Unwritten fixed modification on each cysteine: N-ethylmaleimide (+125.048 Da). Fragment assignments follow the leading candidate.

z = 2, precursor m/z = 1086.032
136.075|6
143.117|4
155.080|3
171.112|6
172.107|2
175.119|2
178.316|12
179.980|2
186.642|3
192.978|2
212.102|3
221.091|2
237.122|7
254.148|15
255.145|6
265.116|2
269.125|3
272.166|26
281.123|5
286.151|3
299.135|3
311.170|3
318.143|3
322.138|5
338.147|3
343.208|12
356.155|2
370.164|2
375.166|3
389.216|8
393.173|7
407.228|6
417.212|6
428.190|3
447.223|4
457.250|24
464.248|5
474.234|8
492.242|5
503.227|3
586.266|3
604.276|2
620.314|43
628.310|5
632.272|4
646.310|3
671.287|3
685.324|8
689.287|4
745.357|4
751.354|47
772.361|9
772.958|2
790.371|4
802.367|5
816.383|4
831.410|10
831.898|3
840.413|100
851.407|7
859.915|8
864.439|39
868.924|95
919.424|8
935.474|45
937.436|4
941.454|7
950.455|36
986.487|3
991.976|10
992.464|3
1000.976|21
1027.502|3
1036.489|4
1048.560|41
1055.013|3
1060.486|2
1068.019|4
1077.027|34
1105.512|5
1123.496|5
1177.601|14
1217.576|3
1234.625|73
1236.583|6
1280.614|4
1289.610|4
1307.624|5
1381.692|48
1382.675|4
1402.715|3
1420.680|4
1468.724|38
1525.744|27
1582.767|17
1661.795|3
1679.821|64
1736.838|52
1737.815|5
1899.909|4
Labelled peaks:
- y1+, 175.119
- y3+, 343.208
- y4+, 457.250
- y5+, 620.314
- y6+, 751.354
- y7+, 864.439
- y8+, 935.474
- y9+, 1048.560
- y10+, 1177.601
- y11+, 1234.625
- y12+, 1381.692
- y13+, 1468.724
- y14+, 1525.744
- y15+, 1582.767
- y16+, 1679.821
- y16++, 840.413
- y17+, 1736.838
- y17++, 868.924
- y18++, 950.455
- y19++, 1000.976
- y20++, 1036.489
- b2+, 171.112
- b5+, 492.242
- b9+, 790.371
- b10+, 937.436
- b12+, 1123.496
- b13+, 1236.583
- b14+, 1307.624
- b19+, 1899.909
- y2-NH3+, 255.145
- y16-H2O+, 1661.795
- y16-H2O++, 831.410
- y16-NH3++, 831.898
- y17-H2O++, 859.915
- y18-H2O++, 941.454
- y19-H2O++, 991.976
- y19-NH3++, 992.464
- y20-H2O++, 1027.502
- b3-H2O+, 254.148
- b4-H2O+, 417.212
- b5-H2O+, 474.234
- b7-H2O+, 628.310
- b8-H2O+, 685.324
- b9-H2O+, 772.361
- b10-H2O+, 919.424
- b14-H2O+, 1289.610
- a2+, 143.117
- a5+, 464.248
- precursor-H2O++, 1077.027
- internal GP, 155.080
- internal GPG, 212.102
- internal YG, 221.091
- internal TY-CO, 237.122
- internal TY, 265.116
- internal GPGG, 269.125
- internal PGGS, 299.135
- internal YGP, 318.143
- internal TYG, 322.138
- internal YGPG, 375.166
- internal ATYG, 393.173
- internal FGEL, 447.223
- internal PGGSFG, 503.227
- imm. Y, 136.075
Sequence: VATYGPGGSFGELALMYNAPR
P(correct): 99%
Modified residues: none | Calculated mass: 2170.0517 Da | Bond coverage: 20 of 20 | Order not shown by the fragments: none

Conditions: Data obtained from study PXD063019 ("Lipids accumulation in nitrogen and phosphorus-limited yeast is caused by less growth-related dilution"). The study covers Yarrowia lipolytica and Rhodotorula toruloides. The protease here was trypsin. Note that fragmentation was by HCD.